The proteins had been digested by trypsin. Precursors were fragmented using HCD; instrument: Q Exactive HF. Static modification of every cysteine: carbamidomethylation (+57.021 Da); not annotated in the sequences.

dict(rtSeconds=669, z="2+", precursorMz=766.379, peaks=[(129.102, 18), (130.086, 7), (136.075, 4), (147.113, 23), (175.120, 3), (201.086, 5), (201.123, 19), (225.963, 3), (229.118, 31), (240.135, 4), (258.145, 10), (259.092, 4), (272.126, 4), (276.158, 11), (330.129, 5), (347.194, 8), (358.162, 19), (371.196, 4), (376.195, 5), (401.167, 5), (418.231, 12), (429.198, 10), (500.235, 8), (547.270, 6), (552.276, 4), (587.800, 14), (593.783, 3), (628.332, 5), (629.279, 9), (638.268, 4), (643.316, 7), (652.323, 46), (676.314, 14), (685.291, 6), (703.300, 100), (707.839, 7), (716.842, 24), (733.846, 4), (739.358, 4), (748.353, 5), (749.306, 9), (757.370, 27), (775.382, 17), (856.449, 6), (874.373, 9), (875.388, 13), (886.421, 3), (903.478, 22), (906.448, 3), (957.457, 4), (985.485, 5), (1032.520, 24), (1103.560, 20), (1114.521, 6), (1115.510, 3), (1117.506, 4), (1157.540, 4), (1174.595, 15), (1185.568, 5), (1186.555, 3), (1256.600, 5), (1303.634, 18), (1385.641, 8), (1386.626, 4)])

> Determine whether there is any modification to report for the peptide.
No, nothing to report.

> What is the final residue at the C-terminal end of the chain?
K = lysine.

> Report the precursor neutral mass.
Subtract 1.00728 from the m/z and multiply the result by 2: 1530.743 Da.

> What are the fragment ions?
147.11 y1 | 276.16 y2 | 347.19 y3 | 418.23 y4 | 547.27 y5 | 676.31 y6 | 775.38 y7 | 903.48 y8 | 1032.52 y9 | 1103.56 y10 | 552.28 y10^2 | 1174.60 y11 | 587.80 y11^2 | 1303.63 y12 | 652.32 y12^2 | 716.84 y13^2 | 229.12 b2 | 358.16 b3 | 429.20 b4 | 500.24 b5 | 629.28 b6 | 757.37 b7 | 856.45 b8 | 985.49 b9 | 1114.52 b10 | 1185.57 b11 | 1256.60 b12 | 1385.64 b13 | 129.10 y1-18 | 130.09 y1-17 | 258.15 y2-18 | 643.32 y12-18^2 | 707.84 y13-18^2 | 739.36 b7-18 | 201.12 a2 | 201.09 int. EA | 259.09 int. EE | 272.13 int. EAA | 330.13 int. EEA | 401.17 int. EEAA

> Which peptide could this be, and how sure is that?
VEEAAEKVEEAAEK - very high, 99%

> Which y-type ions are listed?
y1, y2, y3, y4, y5, y6, y7, y8, y9, y10, y11, y12 and y13.

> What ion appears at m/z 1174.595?
m/z 1174.595 is assigned as y11, that is, the last 11 residues (AAEKVEEAAEK), charge 1+.

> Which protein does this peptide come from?
EF-hand domain-containing protein (F2P81_023372, A0A6A4RZ09), residues 294 to 307; the same sequence is also encoded elsewhere (other genes: 1).